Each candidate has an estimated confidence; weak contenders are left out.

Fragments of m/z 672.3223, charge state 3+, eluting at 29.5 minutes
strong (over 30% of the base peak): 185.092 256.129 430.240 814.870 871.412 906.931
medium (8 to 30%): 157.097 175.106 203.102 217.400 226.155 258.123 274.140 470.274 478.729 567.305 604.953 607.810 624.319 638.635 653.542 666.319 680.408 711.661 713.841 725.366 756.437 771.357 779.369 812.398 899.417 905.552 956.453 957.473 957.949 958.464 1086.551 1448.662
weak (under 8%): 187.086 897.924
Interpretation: TTALSDRDQAGSSTGHPASR
Confidence: 99%
Mods: none | Calculated monoisotopic mass: 2013.9464 Da | Error: -0.7 ppm | Backbone bonds with an ion: 12 of 19 | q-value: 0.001 | Protein match: E3 ubiquitin-protein ligase MYCBP2 (Mycbp2, Q7TPH6) | Protein positions: 82-101 | Species: Mus musculus | Observed mass: 2013.945 Da | Peptide ends: one end was not made by the enzyme
Annotation:
y18++ 906.931
y4 430.240
y16++ 814.870
y17++ 871.412
b3-H2O 256.129
b2-H2O 185.092
a2 175.106
b2 203.102
y6 624.319
y7 725.366
y10 956.453
y8 812.398
b3 274.140
b15 1448.662
y14++ 713.841
y18+++ 604.953
y15++ 771.357
y19+++ 638.635
precursor-H2O+++ 666.319
y10++ 478.729
y5 567.305
y18-H2O++ 897.924

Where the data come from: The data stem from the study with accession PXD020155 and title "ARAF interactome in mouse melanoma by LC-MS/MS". In terms of species, the sample is from Mus musculus. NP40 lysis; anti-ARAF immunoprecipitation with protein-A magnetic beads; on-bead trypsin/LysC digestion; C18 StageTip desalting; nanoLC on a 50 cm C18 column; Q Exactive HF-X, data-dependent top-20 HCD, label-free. The sample: strain: NRAS-mutated mouse melanoma cells; material: cultured melanoma cells; medium: HAM F-12 with 10% fetal bovine serum; extract: anti-ARAF immunoprecipitation, on-bead tryptic digest. Peptides were produced with trypsin as the protease. Fragmentation was carried out by HCD, with Q Exactive HF-X as the instrument.